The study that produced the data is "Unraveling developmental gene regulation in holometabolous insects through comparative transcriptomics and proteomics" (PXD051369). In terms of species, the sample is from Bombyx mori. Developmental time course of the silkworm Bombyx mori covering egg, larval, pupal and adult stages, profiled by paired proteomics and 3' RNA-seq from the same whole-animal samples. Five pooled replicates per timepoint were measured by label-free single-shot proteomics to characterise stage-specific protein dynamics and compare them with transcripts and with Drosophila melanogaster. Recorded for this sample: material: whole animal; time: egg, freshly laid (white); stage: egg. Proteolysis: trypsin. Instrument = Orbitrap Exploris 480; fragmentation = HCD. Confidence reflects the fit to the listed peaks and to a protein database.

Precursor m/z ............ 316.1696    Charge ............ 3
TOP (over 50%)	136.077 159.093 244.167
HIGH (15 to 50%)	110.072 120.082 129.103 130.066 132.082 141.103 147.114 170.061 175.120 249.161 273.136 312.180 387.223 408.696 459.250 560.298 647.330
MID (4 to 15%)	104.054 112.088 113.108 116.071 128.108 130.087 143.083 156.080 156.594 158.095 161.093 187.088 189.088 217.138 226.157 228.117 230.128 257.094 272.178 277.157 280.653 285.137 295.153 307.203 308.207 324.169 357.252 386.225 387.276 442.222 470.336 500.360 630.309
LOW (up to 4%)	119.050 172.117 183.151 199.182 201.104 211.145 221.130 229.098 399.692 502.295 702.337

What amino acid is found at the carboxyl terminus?
It is arginine (R).

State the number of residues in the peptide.
Its length is 7 residues.

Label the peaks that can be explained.
y1 +R 175.12, y2 +H 312.18, y2(2+) 156.59, y3 +F 459.25, y3(2+) 230.13, y4 +T 560.30, y4(2+) 280.65, y5 +S 647.33, y5(2+) 324.17, y1-NH3 158.10, y2-NH3 295.15, y3-NH3 442.22, y5-NH3 630.31, y6-NH3(2+) 408.70, a2 272.18, internal ST-CO 161.09, internal ST 189.09, internal FH 285.14, immonium H 110.07, immonium R-NH3 112.09, immonium F 120.08, immonium W 159.09

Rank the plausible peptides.
LWSTFHR [very high]

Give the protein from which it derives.
NADP-dependent oxidoreductase domain-containing protein (A0A8R2R3Z6), residues 1273 to 1279.

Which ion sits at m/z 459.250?
The peak at m/z 459.250 is the ion y3, which here means the last 3 residues (FHR), charge 1+.

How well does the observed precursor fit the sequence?
With a calculated m/z of 316.1680, the error comes to +5.2 ppm.